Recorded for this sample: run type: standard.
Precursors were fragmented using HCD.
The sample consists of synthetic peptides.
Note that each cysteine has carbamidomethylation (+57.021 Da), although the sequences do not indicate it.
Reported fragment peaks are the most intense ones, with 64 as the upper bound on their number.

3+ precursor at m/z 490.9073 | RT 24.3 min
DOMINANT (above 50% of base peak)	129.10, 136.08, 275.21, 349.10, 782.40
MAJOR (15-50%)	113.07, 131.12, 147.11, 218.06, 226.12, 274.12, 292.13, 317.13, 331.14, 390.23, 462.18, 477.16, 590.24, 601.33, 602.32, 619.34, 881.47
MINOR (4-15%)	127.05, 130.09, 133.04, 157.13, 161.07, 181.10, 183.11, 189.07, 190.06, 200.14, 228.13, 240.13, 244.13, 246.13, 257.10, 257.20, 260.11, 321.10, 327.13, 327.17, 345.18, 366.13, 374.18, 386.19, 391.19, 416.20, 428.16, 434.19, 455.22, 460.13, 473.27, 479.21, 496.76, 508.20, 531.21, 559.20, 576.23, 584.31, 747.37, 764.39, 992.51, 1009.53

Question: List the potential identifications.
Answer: ICGMQVYQTDKK
P(correct): 99%
Competing matches: none

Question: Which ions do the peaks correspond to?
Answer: 129.10 (y1-H2O), 130.09 (y1-NH3), 133.04 (C(cam) immonium), 136.08 (Y immonium), 147.11 (y1), 161.07 (int(GM-CO)), 189.07 (int(GM)), 190.06 (int(CG-CO)), 200.14 (int(QV-CO)), 218.06 (int(CG)), 228.13 (int(QV)), 244.13 (int(DK)), 246.13 (a2), 257.20 (y2-H2O), 260.11 (int(MQ)), 274.12 (b2), 275.21 (y2), 292.13 (int(YQ)), 317.13 (int(GMQ)), 327.17 (int(TDK-H2O)), 331.14 (b3), 345.18 (int(TDK)), 349.10 (int(CGM)), 390.23 (y3), 416.20 (int(GMQV)), 434.19 (a4), 462.18 (b4), 473.27 (y4-H2O), 477.16 (int(CGMQ)), 496.76 (y8-NH3 2+), 508.20 (int(YQTD)), 590.24 (b5), 601.33 (y5-H2O), 602.32 (y5-NH3), 619.34 (y5), 764.39 (y6-H2O), 782.40 (y6), 881.47 (y7), 992.51 (y8-NH3), 1009.53 (y8)

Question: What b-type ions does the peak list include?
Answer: b2, b3, b4 and b5.

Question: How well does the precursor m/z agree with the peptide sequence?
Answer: Computed m/z 490.9075, giving -0.4 ppm error.

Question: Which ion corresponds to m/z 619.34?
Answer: You are looking at y5 at m/z 619.34, which corresponds to the last 5 residues (QTDKK), charge 1+.

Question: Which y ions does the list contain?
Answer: y1, y2, y3, y5, y6, y7 and y8.